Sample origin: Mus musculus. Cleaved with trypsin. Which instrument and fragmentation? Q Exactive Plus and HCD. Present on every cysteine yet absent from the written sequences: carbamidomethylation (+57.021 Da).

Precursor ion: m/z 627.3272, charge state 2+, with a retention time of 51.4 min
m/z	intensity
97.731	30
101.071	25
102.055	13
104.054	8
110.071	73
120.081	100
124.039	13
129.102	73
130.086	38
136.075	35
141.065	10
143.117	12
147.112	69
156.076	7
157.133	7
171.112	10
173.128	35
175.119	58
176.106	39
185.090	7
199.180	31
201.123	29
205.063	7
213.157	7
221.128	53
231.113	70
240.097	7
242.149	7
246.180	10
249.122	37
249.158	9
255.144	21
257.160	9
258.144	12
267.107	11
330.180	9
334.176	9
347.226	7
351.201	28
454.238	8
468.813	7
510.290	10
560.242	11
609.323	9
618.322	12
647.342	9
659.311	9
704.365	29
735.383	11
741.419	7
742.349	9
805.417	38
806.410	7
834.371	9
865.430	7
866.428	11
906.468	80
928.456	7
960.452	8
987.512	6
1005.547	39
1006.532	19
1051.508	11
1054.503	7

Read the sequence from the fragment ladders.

Precursor m/z 627.3272 at 2+ works out to 1252.640 Da neutral mass.

y series, reading in from the C-terminus, initial value water plus a proton (19.018):
y1 147.112: +128.094 = K
y2 246.180: +99.068 = V
y3 347.226: +101.046 = T
y4 510.290: +163.064 = Y
y5 647.342: +137.052 = H
y6 704.365: +57.023 = G
y7 805.417: +101.052 = T
y8 906.468: +101.051 = T
y9 1005.547: +99.079 = V
MH+ minus the last y ion: 248.10 = possibly F + T, or M(+15.99) + T

Partial sequence: {248.10}VTTGHYTVK.

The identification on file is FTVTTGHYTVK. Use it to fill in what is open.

FT accounts for the 248.10 gap (calc. 248.116).
Whole peptide: calculated 1252.645 Da, measured 1252.640.

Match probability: 0.99
Annotated peaks: 110.071 (immonium H); 120.081 (immonium F); 129.102 (y1-H2O); 130.086 (y1-NH3); 136.075 (immonium Y); 147.112 (y1); 173.128 (int TV-CO); 201.123 (int TV); 221.128 (a2); 231.113 (b2-H2O); 246.180 (y2); 249.122 (b2); 330.180 (b3-H2O); 347.226 (y3); 510.290 (y4); 618.322 (precursor-H2O++); 647.342 (y5); 704.365 (y6); 805.417 (y7); 906.468 (y8); 987.512 (y9-H2O); 1005.547 (y9)